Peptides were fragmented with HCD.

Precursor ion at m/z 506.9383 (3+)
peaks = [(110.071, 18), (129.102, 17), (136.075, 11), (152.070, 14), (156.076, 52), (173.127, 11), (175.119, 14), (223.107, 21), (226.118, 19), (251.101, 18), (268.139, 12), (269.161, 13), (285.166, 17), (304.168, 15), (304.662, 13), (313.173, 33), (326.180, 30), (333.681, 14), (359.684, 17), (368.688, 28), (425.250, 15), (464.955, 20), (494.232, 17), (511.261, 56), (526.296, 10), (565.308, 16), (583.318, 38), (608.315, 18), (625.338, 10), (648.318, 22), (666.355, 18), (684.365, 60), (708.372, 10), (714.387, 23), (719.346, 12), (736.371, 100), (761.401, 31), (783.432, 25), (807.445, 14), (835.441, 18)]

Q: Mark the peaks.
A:
m/z 156.076: y1 +H
m/z 269.161: y2 +L
m/z 326.180: y3 +G
m/z 425.250: y4 +V
m/z 526.296: y5 +T
m/z 583.318: y6 +G
m/z 684.365: y7 +T
m/z 783.432: y8 +V
m/z 285.166: b2 +QR
m/z 511.261: b4 +PE
m/z 608.315: b5 +P
m/z 304.662: b5^2
m/z 736.371: b6 +Q
m/z 368.688: b6^2
m/z 835.441: b7 +V
m/z 565.308: y6-18
m/z 666.355: y7-18
m/z 333.681: y7-18^2
m/z 268.139: b2-17
m/z 494.232: b4-17
m/z 719.346: b6-17
m/z 359.684: b6-18^2
m/z 708.372: a6
m/z 807.445: a7
m/z 226.118: int. PQ
m/z 110.071: Imm-H

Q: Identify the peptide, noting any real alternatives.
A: QRPEPQVTGTVGLH
Estimated probability: 0.99

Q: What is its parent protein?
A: Tripeptidyl-peptidase 1 (TPP1, O14773), residues 184 to 197.

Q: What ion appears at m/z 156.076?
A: The peak at m/z 156.076 is the ion y1, which here means the last residue (H), charge 1+.